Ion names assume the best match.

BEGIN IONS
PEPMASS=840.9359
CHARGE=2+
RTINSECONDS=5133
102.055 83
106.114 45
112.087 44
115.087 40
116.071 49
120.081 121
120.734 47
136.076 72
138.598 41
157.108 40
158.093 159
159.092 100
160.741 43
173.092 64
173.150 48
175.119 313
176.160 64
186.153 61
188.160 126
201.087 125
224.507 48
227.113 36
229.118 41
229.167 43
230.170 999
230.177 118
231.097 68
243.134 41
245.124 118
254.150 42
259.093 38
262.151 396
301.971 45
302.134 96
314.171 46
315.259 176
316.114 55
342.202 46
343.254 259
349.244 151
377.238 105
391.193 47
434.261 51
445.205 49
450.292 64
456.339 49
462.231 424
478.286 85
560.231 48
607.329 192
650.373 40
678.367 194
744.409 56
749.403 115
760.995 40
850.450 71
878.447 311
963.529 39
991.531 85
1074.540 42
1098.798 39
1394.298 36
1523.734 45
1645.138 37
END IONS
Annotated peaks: [(175.119, "y1 +R"), (262.151, "y2 +S"), (391.193, "y3 +E"), (462.231, "y4 +A"), (1074.540, "y10"), (377.238, "b1 +[TMT6plex]-F"), (478.286, "b2 +T"), (607.329, "b3 +E"), (678.367, "b4 +A"), (749.403, "b5 +A"), (878.447, "b6 +E"), (991.531, "b7 +L"), (157.108, "y1-H2O"), (158.093, "y1-NH3"), (245.124, "y2-NH3"), (445.205, "y4-NH3"), (560.231, "y5-NH3"), (349.244, "a1"), (450.292, "a2"), (650.373, "a4"), (850.450, "a6"), (963.529, "a7"), (173.092, "internal EA-CO"), (201.087, "internal EA"), (229.118, "internal ID"), (231.097, "internal TE"), (243.134, "internal EL"), (302.134, "internal TEA"), (314.171, "internal AEL"), (316.114, "internal DAE"), (342.202, "internal LID"), (102.055, "imm(E)"), (112.087, "imm(R-NH3)"), (120.081, "imm(F)"), (230.170, "tag ion")]
Likeliest peptide: [TMT6plex]-FTEAAELIDAESR
How sure: very strong
Close rivals: n/a
Formula: C70[13C]4H118N17[15N]O26 | Explained intensity: 72% | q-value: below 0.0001 | Protein match: Protein strawberry notch (sno, A8JUV0) | Observed mass: 1679.857 Da | Order not fixed by the main ion series: I8-D9

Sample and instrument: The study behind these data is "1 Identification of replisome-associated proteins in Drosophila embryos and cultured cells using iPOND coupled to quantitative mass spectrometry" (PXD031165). Species: Drosophila melanogaster. Recorded for this sample: material: whole embryos; time: 3-5 h after egg laying (post-MZT); extract: iPOND streptavidin pull-down of EdU-labelled nascent chromatin; multiplexed conditions: EdU pulse and thymidine chase replicates. Enzyme: trypsin. Tandem mass spectra were obtained by HCD.